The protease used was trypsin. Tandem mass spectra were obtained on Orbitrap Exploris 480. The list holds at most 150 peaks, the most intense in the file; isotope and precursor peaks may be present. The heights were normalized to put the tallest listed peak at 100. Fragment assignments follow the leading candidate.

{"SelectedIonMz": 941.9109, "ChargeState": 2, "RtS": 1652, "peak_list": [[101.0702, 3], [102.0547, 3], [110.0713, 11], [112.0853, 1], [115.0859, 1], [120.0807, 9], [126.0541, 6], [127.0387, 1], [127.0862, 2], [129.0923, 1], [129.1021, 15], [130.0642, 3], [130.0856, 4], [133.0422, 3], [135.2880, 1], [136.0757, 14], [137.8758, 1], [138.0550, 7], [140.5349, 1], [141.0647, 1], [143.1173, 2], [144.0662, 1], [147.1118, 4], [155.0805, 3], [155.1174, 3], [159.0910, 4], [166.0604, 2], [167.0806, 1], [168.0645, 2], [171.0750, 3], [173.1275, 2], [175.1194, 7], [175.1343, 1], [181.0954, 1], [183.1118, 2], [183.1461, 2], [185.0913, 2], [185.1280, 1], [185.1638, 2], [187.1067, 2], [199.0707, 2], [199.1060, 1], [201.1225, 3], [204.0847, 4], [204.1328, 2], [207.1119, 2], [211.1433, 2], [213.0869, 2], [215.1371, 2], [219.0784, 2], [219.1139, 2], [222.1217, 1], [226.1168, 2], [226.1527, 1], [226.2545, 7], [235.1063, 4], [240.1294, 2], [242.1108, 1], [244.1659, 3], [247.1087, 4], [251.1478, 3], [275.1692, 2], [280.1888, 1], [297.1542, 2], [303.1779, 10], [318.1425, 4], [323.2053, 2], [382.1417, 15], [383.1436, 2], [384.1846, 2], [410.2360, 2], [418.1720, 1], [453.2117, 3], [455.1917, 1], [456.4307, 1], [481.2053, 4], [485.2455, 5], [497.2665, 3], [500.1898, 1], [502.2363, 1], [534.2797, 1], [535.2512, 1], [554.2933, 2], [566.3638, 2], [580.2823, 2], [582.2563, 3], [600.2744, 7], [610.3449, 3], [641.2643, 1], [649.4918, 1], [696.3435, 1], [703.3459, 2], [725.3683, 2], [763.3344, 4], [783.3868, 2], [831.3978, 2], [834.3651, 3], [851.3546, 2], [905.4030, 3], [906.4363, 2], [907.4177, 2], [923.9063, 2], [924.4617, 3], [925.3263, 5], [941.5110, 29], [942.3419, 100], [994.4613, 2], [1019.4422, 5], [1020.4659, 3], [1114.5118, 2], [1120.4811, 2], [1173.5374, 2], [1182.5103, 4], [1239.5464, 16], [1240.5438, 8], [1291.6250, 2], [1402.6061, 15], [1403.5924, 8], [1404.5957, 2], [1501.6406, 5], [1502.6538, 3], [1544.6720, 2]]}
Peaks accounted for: y3 = 485.2455; y4 = 600.2744; y5 = 763.3344; y6 = 834.3651; y7 = 905.4030; y7^2 = 453.2117; y8 = 1019.4422; y9 = 1182.5103; y10 = 1239.5464; y11 = 1402.6061; y12 = 1501.6406; b2 = 235.1063; b3 = 382.1417; b4 = 481.2053; b10 = 1120.4811; y4-18 = 582.2563; y14-18^2 = 851.3546; b3-64 = 318.1425; a2 = 207.1119; imm. R-17 = 112.0853; imm. F = 120.0807; imm. Y = 136.0757; b3 M+1 = 383.1436; y10 M+1 = 1240.5438; y12 M+1 = 1502.6538
Match: YAM(+15.99)VYGYNAAYDRYF (prob. 0.99)
Mods: oxidation on M3
Molecular formula: C89H115N19O25S
Monoisotopic mass: 1881.8032 Da
Error: +2.1 ppm
Matched intensity: 28%
Bonds covered: 11 of 14
Termini: one end was not made by the enzyme
Residues the ladder does not order: Y1-A2, R13-F15